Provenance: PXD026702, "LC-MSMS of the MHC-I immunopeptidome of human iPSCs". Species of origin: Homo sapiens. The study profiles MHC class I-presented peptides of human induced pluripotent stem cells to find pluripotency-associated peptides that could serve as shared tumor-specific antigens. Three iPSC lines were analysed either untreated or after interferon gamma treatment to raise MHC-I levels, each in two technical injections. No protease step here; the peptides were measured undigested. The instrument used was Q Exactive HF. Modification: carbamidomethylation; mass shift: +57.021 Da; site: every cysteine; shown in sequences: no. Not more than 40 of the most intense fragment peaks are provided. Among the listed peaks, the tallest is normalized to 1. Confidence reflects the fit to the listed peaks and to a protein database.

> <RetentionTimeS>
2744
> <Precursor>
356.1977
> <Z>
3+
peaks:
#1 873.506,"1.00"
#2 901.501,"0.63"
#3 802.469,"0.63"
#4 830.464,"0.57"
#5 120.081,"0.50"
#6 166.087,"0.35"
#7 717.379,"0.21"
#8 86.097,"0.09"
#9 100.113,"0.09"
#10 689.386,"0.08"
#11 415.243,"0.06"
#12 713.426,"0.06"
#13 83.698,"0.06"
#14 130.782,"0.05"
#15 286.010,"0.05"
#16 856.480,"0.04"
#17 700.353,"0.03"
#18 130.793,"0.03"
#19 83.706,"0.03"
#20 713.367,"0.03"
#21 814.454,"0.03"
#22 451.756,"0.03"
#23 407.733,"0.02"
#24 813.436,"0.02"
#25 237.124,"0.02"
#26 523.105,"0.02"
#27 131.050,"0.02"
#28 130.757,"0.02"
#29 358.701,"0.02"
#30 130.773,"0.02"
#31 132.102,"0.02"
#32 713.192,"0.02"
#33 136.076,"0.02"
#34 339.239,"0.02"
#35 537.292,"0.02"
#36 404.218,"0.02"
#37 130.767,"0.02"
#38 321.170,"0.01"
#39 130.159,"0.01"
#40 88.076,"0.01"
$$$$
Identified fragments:
y1+ 166.087
y2+ 237.124
b6+ 717.379
b7+ 830.464
b8+ 901.501
b5-NH3+ 537.292
b6-NH3+ 700.353
a6+ 689.386
a7+ 802.469
a8+ 873.506
L/I immonium 86.097
F immonium 120.081
Y immonium 136.076
Possible identities:
1. RPSRGYLAF (99%)
Mods: none | Elemental formula: C49H75N15O12 | Theoretical neutral mass: 1065.5720 Da | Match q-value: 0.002 | Protein: Protein Cripto (CRIPTO, P13385) | Protein positions: 38-46 | Organism: Homo sapiens | Neutral mass: 1065.571 Da | Residues whose order the peaks leave open: R1-Y6